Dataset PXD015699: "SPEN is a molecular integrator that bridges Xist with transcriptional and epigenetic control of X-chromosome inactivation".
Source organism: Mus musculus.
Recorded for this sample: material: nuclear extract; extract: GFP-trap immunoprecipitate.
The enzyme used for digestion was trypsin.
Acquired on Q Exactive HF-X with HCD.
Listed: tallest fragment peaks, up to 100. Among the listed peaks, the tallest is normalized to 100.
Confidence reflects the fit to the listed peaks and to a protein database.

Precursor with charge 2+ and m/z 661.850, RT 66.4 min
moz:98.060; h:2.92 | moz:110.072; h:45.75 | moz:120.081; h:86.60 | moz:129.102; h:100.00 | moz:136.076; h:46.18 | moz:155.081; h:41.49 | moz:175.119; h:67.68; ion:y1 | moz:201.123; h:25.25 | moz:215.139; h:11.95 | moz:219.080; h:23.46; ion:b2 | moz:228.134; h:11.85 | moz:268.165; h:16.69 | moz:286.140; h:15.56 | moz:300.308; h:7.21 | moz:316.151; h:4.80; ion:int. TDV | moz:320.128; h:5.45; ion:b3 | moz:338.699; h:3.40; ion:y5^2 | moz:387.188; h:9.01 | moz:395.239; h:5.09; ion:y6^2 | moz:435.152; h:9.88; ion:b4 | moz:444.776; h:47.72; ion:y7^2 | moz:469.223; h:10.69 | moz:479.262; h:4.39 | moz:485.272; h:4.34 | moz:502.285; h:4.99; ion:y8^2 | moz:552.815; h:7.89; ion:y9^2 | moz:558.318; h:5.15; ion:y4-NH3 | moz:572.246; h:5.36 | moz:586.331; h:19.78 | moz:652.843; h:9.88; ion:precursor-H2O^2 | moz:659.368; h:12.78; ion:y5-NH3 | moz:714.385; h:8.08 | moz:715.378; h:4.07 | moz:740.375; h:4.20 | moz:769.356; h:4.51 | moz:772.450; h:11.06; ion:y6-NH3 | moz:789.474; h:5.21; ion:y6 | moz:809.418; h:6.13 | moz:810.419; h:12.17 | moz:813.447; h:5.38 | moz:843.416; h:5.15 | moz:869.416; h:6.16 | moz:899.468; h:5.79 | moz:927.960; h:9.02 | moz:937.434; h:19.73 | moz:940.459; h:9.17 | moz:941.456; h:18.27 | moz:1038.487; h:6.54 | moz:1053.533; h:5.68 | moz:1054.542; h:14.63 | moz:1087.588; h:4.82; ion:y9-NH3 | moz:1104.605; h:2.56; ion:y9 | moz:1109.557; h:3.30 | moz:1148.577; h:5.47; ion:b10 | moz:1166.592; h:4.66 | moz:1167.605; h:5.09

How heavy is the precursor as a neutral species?
M = (m/z − 1.00728) × 2 = 1321.685 Da.

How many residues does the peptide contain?
Residue count: 11.

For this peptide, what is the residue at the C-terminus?
R (arginine).

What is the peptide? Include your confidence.
1. SMTDVLTMLRR [0.99]

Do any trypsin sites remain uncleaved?
No cut occurred after R10, so the count is 1.

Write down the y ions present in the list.
y1, y5, y6, y7, y8 and y9.